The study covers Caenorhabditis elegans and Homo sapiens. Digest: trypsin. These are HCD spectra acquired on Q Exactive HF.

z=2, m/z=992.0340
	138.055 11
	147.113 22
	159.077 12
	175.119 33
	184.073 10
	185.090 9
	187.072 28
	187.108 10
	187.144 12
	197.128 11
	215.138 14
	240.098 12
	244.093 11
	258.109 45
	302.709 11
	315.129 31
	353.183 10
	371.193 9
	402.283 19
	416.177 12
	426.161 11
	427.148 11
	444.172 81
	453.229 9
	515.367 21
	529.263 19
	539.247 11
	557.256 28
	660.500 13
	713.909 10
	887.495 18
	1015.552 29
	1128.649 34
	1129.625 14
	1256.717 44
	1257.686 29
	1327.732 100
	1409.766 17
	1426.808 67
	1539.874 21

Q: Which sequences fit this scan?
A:
* GEQEIVAQLQNEEIRVK: 99%

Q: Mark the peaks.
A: [(147.113, "y1"), (159.077, "a2"), (187.072, "b2"), (240.098, "internal EQ-H2O"), (244.093, "internal NE"), (258.109, "internal EQ"), (315.129, "b3"), (353.183, "internal QEI-H2O"), (371.193, "internal QEI"), (402.283, "y3"), (416.177, "a4"), (426.161, "b4-H2O"), (427.148, "b4-NH3"), (444.172, "b4"), (515.367, "y4"), (529.263, "a5"), (539.247, "b5-H2O"), (557.256, "b5"), (713.909, "y12++"), (887.495, "y7"), (1015.552, "y8"), (1128.649, "y9"), (1327.732, "y11"), (1409.766, "y12-NH3"), (1426.808, "y12"), (1539.874, "y13")]